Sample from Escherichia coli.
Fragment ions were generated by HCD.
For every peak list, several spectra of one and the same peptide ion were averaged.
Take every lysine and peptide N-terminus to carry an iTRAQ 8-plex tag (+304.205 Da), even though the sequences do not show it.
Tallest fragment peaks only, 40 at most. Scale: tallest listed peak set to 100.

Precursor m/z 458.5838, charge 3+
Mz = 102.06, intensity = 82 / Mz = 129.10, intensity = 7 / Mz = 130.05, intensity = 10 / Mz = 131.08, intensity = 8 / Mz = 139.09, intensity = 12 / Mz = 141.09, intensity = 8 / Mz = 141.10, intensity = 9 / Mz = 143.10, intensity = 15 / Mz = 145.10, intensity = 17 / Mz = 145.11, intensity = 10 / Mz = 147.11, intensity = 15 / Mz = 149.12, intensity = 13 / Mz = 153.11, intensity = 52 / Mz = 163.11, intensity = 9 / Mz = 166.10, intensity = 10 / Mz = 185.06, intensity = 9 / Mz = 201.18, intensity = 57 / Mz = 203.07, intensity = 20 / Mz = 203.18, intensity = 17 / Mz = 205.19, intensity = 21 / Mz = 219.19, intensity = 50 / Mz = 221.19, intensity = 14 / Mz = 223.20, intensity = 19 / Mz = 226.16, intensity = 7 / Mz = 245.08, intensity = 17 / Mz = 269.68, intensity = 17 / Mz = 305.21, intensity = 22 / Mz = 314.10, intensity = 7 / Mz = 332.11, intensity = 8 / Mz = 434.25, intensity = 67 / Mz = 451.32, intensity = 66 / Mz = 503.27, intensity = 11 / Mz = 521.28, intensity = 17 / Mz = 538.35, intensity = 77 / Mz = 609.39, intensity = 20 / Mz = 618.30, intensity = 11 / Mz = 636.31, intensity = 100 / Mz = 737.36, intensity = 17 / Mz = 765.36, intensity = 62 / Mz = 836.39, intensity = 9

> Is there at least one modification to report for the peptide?
None to report.

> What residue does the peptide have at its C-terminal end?
Lysine [K].

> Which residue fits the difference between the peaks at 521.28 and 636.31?
Gap of 115.03 observed, consistent with residue mass 115.03 for aspartate (D).

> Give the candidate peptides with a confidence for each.
  ESDEASK [99%]

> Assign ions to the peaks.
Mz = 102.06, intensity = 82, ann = imm(E) / Mz = 129.10, intensity = 7, ann = ? / Mz = 130.05, intensity = 10, ann = ? / Mz = 131.08, intensity = 8, ann = ? / Mz = 139.09, intensity = 12, ann = ? / Mz = 141.09, intensity = 8, ann = ? / Mz = 141.10, intensity = 9, ann = ? / Mz = 143.10, intensity = 15, ann = ? / Mz = 145.10, intensity = 17, ann = ? / Mz = 145.11, intensity = 10, ann = ? / Mz = 147.11, intensity = 15, ann = ? / Mz = 149.12, intensity = 13, ann = ? / Mz = 153.11, intensity = 52, ann = ? / Mz = 163.11, intensity = 9, ann = ? / Mz = 166.10, intensity = 10, ann = ? / Mz = 185.06, intensity = 9, ann = SD-H2O internal / Mz = 201.18, intensity = 57, ann = ? / Mz = 203.07, intensity = 20, ann = SD internal / Mz = 203.18, intensity = 17, ann = ? / Mz = 205.19, intensity = 21, ann = ? / Mz = 219.19, intensity = 50, ann = ? / Mz = 221.19, intensity = 14, ann = ? / Mz = 223.20, intensity = 19, ann = ? / Mz = 226.16, intensity = 7, ann = y1^2+ / Mz = 245.08, intensity = 17, ann = DE internal / Mz = 269.68, intensity = 17, ann = y2^2+ / Mz = 305.21, intensity = 22, ann = tag ion / Mz = 314.10, intensity = 7, ann = SDE-H2O internal / Mz = 332.11, intensity = 8, ann = SDE internal / Mz = 434.25, intensity = 67, ann = b1 / Mz = 451.32, intensity = 66, ann = y1 / Mz = 503.27, intensity = 11, ann = b2-H2O / Mz = 521.28, intensity = 17, ann = b2 / Mz = 538.35, intensity = 77, ann = y2 / Mz = 609.39, intensity = 20, ann = y3 / Mz = 618.30, intensity = 11, ann = b3-H2O / Mz = 636.31, intensity = 100, ann = b3 / Mz = 737.36, intensity = 17, ann = a4 / Mz = 765.36, intensity = 62, ann = b4 / Mz = 836.39, intensity = 9, ann = b5

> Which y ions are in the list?
y1, y2 and y3.

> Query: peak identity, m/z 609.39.
Peak at m/z 609.39, assigned y3: the last 3 residues (ASK), charge 1+.